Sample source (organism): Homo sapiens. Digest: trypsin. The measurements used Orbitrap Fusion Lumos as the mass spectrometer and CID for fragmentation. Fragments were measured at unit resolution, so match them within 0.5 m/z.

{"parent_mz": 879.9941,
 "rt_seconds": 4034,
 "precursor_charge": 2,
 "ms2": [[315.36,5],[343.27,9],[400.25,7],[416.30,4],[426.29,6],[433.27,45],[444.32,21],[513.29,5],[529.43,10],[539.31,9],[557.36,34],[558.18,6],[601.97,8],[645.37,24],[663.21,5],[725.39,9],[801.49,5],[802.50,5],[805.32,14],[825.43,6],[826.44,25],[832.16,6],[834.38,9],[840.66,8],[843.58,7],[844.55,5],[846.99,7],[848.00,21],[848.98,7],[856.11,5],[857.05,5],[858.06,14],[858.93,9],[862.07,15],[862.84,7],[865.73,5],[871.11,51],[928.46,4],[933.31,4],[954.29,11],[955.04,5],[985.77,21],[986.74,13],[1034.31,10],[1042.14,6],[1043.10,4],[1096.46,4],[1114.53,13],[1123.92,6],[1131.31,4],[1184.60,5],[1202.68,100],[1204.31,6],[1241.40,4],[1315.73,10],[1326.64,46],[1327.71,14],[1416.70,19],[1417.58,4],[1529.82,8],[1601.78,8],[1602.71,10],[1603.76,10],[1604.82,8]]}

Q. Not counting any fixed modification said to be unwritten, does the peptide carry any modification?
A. Yes, this peptide carries a TMT 6/10/11-plex tag on the N-terminus, carbamidomethylation on C8 and a TMT 6/10/11-plex tag on K12.

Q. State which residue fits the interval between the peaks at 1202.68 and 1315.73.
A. Difference 113.05, in line with leucine or isoleucine (L/I) (residue mass 113.08).

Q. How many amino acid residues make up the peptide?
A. 12 residues.

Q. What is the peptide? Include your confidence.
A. [TMT6plex]-LTLPATQC[Carbamidomethyl]PDGK[TMT6plex] (0.99)

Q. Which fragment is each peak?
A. 315.36 is a1 | 343.27 is b1 | 426.29 is b2-H2O | 433.27 is y2 | 444.32 is b2 | 529.43 is a3 | 539.31 is b3-H2O | 557.36 is b3 | 558.18 is b3 isotope | 601.97 is y9^2 | 645.37 is y4 | 725.39 is b5 | 805.32 is y5 | 826.44 is b6 | 871.11 is precursor-H2O^2 | 933.31 is y6 | 1034.31 is y7 | 1096.46 is b8-H2O | 1114.53 is b8 | 1184.60 is y9-H2O | 1202.68 is y9 | 1315.73 is y10 | 1326.64 is b10 | 1327.71 is b10 isotope | 1416.70 is y11 | 1417.58 is y11 isotope

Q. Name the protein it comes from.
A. Immunoglobulin alpha-2 heavy chain (P0DOX2), residues 185 to 196; the same sequence is also encoded elsewhere (other genes: 1).

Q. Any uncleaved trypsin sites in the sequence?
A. It has none.

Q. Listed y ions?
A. y2, y4, y5, y6, y7, y9, y10 and y11.

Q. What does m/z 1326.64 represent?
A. The peak at m/z 1326.64 is assigned to b10, which represents the first 10 residues (LTLPATQCPD), charge 1+.